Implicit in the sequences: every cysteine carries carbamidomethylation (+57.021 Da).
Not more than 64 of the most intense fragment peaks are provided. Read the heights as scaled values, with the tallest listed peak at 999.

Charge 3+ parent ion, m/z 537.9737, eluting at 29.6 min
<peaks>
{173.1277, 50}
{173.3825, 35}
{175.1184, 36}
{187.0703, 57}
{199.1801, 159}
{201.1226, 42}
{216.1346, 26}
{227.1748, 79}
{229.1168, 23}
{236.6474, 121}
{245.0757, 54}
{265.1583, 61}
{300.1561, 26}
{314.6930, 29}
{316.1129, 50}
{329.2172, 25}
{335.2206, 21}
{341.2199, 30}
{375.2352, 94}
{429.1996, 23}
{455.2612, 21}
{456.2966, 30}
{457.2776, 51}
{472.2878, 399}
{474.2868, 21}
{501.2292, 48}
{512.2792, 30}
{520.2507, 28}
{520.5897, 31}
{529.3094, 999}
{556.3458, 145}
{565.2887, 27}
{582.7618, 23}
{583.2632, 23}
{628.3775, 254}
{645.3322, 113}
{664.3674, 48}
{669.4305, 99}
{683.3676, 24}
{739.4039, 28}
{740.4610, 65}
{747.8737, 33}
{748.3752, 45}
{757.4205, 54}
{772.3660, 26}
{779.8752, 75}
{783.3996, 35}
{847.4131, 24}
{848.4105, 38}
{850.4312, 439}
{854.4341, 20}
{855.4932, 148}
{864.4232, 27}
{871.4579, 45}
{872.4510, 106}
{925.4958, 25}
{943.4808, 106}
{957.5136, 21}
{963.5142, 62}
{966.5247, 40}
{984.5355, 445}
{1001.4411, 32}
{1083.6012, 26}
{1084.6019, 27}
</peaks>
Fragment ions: 529.31 [y5] | 984.54 [b9] | 472.29 [y4] | 628.38 [y6] | 855.49 [b8] | 556.35 [b5] | 236.65 [y4^2+] | 943.48 [y9] | 872.45 [y8] | 669.43 [b6] | 375.24 [y3] | 740.46 [b7] | 265.16 [y5^2+] | 187.07 [int(AD)] | 245.08 [int(DE)] | 757.42 [y7] | 457.28 [b4] | 316.11 [int(ADE)] | 173.13 [int(SL-CO)] | 201.12 [int(SL)] | 966.52 [b9-H2O] | 175.12 [y1] | 341.22 [int(IQV)] | 512.28 [y5-NH3] | 314.69 [y6^2+] | 739.40 [y7-H2O] | 1084.60 [b10 iso1] | 300.16 [int(IAD)] | 216.13 [b2] | 1083.60 [b10] | 329.22 [b3] | 229.12 [int(EV)] | 429.20 [int(IADE)] | 455.26 [y4-NH3] | 335.22 [b6^2+] | 854.43 [y8-H2O]
Candidate peptides:
1) SKIQVIADEVGPSLR (prob. 99%)
Modifications: none
Formula: C70H122N20O23
Monoisotopic mass: 1610.8992 Da
Error: +0.1 ppm
Intensity explained: 70%
Neutral mass: 1610.899 Da
Residues whose order the peaks leave open: S1-K2, S13-L14

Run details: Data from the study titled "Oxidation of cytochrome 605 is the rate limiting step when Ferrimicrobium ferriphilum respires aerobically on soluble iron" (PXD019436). Species sampled: Ferrimicrobium acidiphilum DSM 19497. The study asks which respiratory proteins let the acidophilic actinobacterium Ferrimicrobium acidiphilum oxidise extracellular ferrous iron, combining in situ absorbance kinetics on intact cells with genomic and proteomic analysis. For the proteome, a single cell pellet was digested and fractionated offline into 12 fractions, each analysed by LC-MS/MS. Cells lysed in 1% SDS with sonication, reduced with TCEP, alkylated with iodoacetamide, chloroform-methanol precipitated, trypsin digested, SepPak cleaned, basic reverse phase fractionated into 12 fractions; nano C18 LC on Orbitrap Fusion, DDA HCD. The sample: strain: DSM 19497; material: cells. Digestion of the proteins employed trypsin. The spectra come from Orbitrap Fusion, and fragmentation was by HCD.